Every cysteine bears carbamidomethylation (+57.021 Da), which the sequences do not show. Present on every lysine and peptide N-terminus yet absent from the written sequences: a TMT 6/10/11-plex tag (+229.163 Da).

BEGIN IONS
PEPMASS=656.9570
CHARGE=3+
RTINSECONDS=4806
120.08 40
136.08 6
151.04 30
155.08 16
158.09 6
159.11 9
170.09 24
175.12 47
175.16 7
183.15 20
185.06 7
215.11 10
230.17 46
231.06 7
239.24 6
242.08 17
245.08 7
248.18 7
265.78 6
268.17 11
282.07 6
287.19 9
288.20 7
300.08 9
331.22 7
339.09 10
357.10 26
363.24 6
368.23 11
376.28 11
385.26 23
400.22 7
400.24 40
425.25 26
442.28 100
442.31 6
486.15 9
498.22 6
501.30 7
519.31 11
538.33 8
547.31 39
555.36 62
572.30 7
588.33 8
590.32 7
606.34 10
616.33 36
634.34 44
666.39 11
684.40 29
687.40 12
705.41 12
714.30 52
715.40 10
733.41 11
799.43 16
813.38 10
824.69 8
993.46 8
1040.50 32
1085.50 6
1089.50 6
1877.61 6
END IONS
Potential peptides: {"TS[Phospho]FSVGS[Phospho]DDELGPIR": "98%"}
Precursor mass error: +0.5 ppm; Intensity explained: 65%; Backbone bonds with an ion: 9 of 14; From protein: Rho GTPase-activating protein 35 (ARHGAP35, Q9NRY4); Residues: 1173-1187; Neutral mass: 1967.849 Da; Stretches of unproven order: F3-D8
Annotated peaks: 120.08 immonium F, 155.08 internal GP, 158.09 y1-NH3, 175.12 y1, 230.17 whole tag, 231.06 internal DD, 245.08 internal DE, 268.17 internal LGP, 288.20 y2, 331.22 b1, 368.23 y3-NH3, 385.26 y3, 400.22 y7^2+, 400.24 b2-H3PO4, 425.25 y4-NH3, 442.28 y4, 498.22 b2, 538.33 y5-NH3, 547.31 b3-H3PO4, 555.36 y5, 634.34 b4-H3PO4, 666.39 y6-H2O, 684.40 y6, 714.30 b4-H2O, 733.41 b5-H3PO4, 799.43 y7, 813.38 b5-H2O, 1040.50 y10-H3PO4

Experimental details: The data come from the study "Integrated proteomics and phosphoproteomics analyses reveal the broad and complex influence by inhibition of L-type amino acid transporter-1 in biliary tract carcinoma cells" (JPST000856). The sample is from Homo sapiens. Sample details: strain: KKU-100; material: biliary tract cancer cells; extract: IMAC phosphopeptide enrichment. Digest: trypsin. The data come from Q Exactive.